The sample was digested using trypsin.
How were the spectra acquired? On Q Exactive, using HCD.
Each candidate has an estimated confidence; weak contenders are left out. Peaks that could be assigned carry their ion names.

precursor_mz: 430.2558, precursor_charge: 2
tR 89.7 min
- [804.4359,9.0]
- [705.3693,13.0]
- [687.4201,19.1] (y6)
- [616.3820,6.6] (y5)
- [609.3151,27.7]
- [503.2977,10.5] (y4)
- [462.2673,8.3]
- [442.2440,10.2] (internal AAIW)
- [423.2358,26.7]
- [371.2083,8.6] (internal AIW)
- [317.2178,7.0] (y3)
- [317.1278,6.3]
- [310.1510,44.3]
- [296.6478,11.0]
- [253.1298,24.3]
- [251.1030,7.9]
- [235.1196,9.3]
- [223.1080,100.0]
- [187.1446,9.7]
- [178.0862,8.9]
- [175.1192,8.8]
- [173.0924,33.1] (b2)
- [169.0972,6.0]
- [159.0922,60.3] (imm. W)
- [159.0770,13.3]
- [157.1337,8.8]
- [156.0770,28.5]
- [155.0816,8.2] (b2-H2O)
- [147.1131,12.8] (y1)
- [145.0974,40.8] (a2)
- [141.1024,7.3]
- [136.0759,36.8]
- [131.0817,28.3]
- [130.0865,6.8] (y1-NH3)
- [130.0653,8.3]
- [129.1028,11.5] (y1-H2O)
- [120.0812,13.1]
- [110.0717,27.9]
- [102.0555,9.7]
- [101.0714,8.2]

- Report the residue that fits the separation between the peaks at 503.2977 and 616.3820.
  The two peaks differ by 113.0843; this matches leucine or isoleucine (L/I), residue mass 113.0841.

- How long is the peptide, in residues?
  8 residues long.

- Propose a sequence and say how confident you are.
  TAAIWAVK [high]

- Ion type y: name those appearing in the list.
  y1, y3, y4, y5 and y6.

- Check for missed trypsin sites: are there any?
  None were missed.

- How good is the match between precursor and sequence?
  The calculated m/z is 430.2554, so the error is +0.8 ppm.

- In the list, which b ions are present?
  b2.